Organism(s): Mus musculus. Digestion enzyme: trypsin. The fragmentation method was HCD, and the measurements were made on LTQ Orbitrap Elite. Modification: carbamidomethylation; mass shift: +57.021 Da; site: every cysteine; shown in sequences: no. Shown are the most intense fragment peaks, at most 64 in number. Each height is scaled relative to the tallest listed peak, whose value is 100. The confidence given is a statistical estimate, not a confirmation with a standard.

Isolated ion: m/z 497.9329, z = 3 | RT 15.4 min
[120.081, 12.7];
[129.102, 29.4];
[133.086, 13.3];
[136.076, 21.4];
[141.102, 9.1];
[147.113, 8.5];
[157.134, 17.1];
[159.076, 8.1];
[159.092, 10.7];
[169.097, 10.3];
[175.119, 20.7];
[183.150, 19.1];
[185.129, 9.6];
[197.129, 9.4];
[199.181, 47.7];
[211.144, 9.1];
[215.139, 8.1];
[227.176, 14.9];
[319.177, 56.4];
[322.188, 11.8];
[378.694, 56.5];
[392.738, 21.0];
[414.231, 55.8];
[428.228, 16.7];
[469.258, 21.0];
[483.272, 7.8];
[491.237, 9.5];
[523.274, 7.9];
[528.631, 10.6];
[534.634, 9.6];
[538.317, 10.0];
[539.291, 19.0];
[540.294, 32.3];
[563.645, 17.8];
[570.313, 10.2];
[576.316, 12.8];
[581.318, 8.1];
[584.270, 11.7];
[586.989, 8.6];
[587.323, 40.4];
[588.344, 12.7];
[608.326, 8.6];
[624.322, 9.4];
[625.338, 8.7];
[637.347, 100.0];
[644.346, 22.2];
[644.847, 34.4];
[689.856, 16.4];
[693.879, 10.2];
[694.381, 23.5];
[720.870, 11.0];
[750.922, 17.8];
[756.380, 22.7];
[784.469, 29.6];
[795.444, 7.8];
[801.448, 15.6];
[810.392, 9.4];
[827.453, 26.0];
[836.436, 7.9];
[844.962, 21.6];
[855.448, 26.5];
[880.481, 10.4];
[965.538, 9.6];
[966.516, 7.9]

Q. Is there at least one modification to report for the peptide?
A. Negative.

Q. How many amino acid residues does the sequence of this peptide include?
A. 12 residues.

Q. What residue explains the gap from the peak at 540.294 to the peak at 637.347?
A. The spacing of 97.053 matches proline (P), whose residue mass is 97.053.

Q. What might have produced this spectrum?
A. IYRHEGVPAFFR
Probability: 99%

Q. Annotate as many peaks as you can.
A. [(120.081, "imm. F"), (136.076, "imm. Y"), (175.119, "y1"), (319.177, "y5++"), (322.188, "y2"), (378.694, "b6++"), (428.228, "b7++"), (469.258, "y3"), (540.294, "y4"), (570.313, "b4"), (608.326, "y10++"), (637.347, "y5"), (689.856, "y11++"), (756.380, "b6"), (827.453, "a7"), (855.448, "b7")]

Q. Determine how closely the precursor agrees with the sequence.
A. The mass error is -0.9 ppm, as the calculated m/z is 497.9334.

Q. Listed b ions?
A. b4, b6 and b7.